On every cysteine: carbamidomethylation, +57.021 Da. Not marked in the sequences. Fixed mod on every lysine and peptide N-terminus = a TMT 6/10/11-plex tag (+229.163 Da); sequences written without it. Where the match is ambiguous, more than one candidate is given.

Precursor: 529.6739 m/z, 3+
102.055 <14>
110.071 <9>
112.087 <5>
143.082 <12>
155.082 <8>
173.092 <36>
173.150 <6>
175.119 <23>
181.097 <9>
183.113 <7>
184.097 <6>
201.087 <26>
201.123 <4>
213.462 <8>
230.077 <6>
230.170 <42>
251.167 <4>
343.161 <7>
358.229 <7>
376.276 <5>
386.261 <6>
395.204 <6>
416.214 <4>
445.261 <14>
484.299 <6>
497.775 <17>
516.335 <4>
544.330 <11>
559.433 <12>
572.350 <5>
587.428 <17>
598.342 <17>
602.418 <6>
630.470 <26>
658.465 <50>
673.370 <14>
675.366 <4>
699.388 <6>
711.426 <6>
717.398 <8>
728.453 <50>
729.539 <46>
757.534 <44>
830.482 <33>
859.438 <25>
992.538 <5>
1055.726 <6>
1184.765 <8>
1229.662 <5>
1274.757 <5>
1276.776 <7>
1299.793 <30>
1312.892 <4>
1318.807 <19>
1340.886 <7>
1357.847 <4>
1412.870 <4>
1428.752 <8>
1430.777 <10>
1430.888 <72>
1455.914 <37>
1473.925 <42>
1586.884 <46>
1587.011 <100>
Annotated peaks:
* 175.119 = y1
* 251.167 = y4²⁺
* 830.482 = y7
* 587.428 = b1
* 658.465 = b2
* 757.534 = b3
* 484.299 = y4-NH3
* 711.426 = y6-H2O
* 559.433 = a1
* 630.470 = a2
* 729.539 = a3
* 1587.011 = prec
* 112.087 = immonium R-NH3
* 230.170 = tag ion
First choice: KAVTDLLGRR
Estimated confidence: probable
Precursor error: -2.2 ppm
Backbone bonds with an ion: 5 of 9
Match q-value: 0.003
Taxon: Homo sapiens
Neutral mass: 1586.000 Da
Order taken from the database: T4-L6, L7-R9

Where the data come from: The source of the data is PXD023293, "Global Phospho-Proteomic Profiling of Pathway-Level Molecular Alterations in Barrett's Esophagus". Taxon: Homo sapiens. Sample details: material: esophageal biopsy; multiplexed: Barrett's esophagus, paired adjacent normal and non-Barrett's control biopsies. The proteins were cleaved with trypsin. The spectra were recorded on Q Exactive HF-X. Note that fragments of known charge are reported as if singly charged.